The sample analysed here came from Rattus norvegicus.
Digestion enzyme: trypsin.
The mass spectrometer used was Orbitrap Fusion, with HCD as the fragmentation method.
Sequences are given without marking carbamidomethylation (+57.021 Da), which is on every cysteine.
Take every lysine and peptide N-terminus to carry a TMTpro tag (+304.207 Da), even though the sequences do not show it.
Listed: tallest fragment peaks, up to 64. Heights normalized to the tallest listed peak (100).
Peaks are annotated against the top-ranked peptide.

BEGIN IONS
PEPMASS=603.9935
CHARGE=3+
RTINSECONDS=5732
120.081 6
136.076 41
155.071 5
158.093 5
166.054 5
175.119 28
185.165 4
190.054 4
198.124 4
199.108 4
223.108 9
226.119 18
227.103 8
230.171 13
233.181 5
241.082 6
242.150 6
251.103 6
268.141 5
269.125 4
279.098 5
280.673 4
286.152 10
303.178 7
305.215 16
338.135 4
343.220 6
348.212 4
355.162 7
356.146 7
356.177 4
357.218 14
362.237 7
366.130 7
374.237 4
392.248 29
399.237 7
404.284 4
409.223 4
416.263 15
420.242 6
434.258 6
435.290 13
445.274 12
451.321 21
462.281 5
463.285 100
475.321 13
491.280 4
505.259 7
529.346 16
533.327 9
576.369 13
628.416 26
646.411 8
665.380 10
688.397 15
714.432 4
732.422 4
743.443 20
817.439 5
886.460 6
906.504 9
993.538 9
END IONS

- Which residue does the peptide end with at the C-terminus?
  R = arginine.

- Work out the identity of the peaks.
  * 136.076 = immonium Y
* 158.093 = y1-NH3
* 175.119 = y1
* 198.124 = PQ-CO internal
* 223.108 = SY-CO internal
* 226.119 = PQ internal
* 242.150 = LQ internal
* 251.103 = SY internal
* 279.098 = YD internal
* 286.152 = y2-NH3
* 303.178 = y2
* 305.215 = whole tag
* 355.162 = PQE internal
* 366.130 = SYD internal
* 392.248 = b1
* 399.237 = y3-NH3
* 416.263 = y3
* 435.290 = a2
* 445.274 = b2-H2O
* 463.285 = b2
* 529.346 = y4
* 628.416 = y5
* 688.397 = b4
* 743.443 = y6
* 817.439 = b5
* 886.460 = b6-H2O
* 906.504 = y7
* 993.538 = y8

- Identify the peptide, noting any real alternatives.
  {"SAPQESYDVILQR": "very high"}

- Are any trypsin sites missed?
  No missed cleavages.